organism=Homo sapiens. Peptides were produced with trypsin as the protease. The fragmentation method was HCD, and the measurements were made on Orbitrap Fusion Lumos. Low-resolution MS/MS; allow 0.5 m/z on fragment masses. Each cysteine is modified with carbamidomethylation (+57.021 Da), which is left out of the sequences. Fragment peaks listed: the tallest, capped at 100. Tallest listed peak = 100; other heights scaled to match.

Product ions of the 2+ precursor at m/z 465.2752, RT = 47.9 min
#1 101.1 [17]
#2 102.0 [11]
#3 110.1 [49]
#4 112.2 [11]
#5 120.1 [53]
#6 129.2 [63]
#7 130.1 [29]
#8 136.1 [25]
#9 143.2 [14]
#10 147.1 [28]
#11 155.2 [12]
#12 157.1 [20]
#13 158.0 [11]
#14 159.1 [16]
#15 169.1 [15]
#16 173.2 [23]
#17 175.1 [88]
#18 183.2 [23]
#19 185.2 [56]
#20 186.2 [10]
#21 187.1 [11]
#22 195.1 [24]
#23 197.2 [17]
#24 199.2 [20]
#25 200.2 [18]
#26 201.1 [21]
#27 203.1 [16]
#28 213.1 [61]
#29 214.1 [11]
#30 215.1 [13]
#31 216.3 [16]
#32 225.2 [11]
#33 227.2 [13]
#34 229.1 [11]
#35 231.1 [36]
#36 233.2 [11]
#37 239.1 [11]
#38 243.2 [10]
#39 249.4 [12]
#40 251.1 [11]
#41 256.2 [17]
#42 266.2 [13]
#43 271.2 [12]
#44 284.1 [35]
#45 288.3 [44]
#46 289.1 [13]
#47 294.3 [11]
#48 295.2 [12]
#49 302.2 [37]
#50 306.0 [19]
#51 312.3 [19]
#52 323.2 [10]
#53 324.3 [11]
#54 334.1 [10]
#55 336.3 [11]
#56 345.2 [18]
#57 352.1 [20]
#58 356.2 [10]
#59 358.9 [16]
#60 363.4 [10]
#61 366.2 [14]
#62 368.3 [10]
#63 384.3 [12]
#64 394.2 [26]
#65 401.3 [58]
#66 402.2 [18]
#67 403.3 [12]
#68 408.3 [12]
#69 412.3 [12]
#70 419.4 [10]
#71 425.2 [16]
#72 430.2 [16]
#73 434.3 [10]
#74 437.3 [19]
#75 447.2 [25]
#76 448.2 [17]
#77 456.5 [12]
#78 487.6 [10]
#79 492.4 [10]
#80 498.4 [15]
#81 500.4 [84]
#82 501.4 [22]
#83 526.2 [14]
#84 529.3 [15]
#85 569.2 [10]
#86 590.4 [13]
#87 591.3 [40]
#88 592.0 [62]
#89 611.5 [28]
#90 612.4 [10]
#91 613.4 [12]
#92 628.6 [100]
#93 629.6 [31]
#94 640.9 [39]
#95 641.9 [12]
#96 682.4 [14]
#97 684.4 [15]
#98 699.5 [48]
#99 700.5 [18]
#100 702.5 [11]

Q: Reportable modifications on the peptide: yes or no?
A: Yes. Reportable: formylation on the N-terminus.

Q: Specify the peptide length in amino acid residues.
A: A total of 8 residues.

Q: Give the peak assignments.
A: y1 +R = 175.1 | y2 +I = 288.3 | y3 +L = 401.3 | y4 +V = 500.4 | y5 +Q = 628.6 | y6 +A = 699.5 | b1 +(fo)-T = 130.1 | b2 +T = 231.1 | b3 +A = 302.2 | b4 +Q = 430.2 | b5 +V = 529.3 | y1-18 = 157.1 | y2-17 = 271.2 | y3-17 = 384.3 | b2-18 = 213.1 | b3-18 = 284.1 | b4-18 = 412.3 | a2 = 203.1 | p-18^2 = 456.5 | y3 isotope = 402.2 | y4 isotope = 501.4 | y5 isotope = 629.6 | y6 isotope = 700.5

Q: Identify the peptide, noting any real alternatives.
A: (fo)-TTAQVLIR, probability 0.90

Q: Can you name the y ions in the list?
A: y1, y2, y3, y4, y5 and y6.

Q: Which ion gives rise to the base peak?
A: Ion: y5. m/z: 628.6. Corresponds to the last 5 residues (QVLIR), charge 1+.

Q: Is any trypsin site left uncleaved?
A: None were missed.

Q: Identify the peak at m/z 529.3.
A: The m/z 529.3 peak is b5, meaning the first 5 residues (TTAQV), charge 1+.